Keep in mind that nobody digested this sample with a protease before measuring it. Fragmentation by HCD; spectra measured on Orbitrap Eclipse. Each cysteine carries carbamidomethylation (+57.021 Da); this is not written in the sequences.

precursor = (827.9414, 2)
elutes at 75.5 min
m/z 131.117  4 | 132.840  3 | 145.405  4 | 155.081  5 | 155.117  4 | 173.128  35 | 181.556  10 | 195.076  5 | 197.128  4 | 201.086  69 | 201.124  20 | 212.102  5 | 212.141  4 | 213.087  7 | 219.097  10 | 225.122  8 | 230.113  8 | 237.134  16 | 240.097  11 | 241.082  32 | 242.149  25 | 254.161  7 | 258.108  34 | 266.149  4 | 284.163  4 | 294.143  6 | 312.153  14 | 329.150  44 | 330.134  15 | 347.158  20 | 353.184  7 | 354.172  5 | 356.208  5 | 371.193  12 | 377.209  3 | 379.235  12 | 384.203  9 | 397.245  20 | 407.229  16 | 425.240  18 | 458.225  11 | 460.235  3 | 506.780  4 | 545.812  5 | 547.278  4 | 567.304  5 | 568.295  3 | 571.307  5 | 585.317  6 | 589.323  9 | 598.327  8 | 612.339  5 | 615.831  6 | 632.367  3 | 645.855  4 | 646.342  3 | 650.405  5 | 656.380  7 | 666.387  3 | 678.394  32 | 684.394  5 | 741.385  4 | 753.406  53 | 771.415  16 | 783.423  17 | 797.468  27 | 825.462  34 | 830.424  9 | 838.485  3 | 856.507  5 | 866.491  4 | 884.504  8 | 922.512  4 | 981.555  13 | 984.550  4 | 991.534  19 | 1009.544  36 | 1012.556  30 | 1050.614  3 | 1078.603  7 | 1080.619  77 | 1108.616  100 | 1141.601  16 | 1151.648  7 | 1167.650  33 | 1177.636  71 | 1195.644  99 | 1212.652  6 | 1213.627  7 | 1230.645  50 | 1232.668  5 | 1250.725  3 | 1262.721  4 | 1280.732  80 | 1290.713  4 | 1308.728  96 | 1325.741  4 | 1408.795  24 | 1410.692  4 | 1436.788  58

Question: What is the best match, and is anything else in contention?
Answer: [-17.0265]-QLSLPRFPSVSLQEA (prob. 99%)

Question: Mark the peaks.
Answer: internal LS-CO 173.128, a2+ 197.128, y2-H2O+ 201.086, internal LS 201.124, y2+ 219.097, b2+ 225.122, internal QE-CO 230.113, internal QE-H2O 240.097, internal LQ 242.149, internal PR 254.161, internal QE 258.108, a3+ 284.163, b3-H2O+ 294.143, b3+ 312.153, y3-H2O+ 329.150, y3-NH3+ 330.134, y3+ 347.158, internal LQE-H2O 353.184, internal LQE 371.193, a4+ 397.245, b4-H2O+ 407.229, b4+ 425.240, internal SLQE 458.225, y4+ 460.235, b10-H2O++ 545.812, y5+ 547.278, y10++ 567.304, internal PRFPS 585.317, b11-H2O++ 589.323, b11++ 598.327, internal PSVSLQ 612.339, y11++ 615.831, b12-H2O++ 645.855, y6+ 646.342, b6+ 678.394, b14++ 783.423, a7+ 797.468, b7+ 825.462, y8+ 830.424, b8+ 922.512, a9+ 981.555, b9-H2O+ 991.534, b9+ 1009.544, a10+ 1080.619, b10+ 1108.616, a11+ 1167.650, b11-H2O+ 1177.636, b11+ 1195.644, y11-H2O+ 1212.652, y11-NH3+ 1213.627, y11+ 1230.645, a12+ 1280.732, b12-H2O+ 1290.713, b12+ 1308.728, a13+ 1408.795, b13+ 1436.788